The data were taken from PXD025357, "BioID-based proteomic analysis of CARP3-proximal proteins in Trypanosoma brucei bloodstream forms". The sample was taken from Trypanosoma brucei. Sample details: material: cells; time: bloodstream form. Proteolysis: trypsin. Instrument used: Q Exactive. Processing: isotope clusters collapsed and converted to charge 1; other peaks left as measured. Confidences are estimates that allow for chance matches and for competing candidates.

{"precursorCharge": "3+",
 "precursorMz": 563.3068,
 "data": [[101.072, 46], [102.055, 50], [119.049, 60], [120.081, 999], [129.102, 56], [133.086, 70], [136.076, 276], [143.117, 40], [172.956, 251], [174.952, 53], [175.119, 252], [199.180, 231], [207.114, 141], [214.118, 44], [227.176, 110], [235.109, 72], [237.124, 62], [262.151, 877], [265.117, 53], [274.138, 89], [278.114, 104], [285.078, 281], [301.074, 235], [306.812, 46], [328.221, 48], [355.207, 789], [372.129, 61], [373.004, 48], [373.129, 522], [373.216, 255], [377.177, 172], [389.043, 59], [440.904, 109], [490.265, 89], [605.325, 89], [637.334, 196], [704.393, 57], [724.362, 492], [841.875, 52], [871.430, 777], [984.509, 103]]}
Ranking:
* LLTYNVLFSFLDSR - firm
Mods: none | Theoretical neutral mass: 1686.8981 Da | Precursor error: +0.3 ppm | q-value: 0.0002 | Protein match: Protein kinase A regulatory subunit (Tb11.02.2210, Q385V6) | Organism: Trypanosoma brucei | Stretches of unproven order: Y4-N5
Interpreted peaks: 120.081 is F immonium; 262.151 is y2; 871.430 is y7; 724.362 is y6; 136.076 is Y immonium; 175.119 is y1; 199.180 is a2; 637.334 is y5; 377.177 is y3; 207.114 is internal FS-CO; 227.176 is b2; 278.114 is internal YN; 984.509 is y8; 490.265 is y4; 605.325 is b5; 235.109 is internal FS; 237.124 is y4-NH3 2+; 704.393 is b6; 265.117 is internal TY; 328.221 is b3; 214.118 is internal NV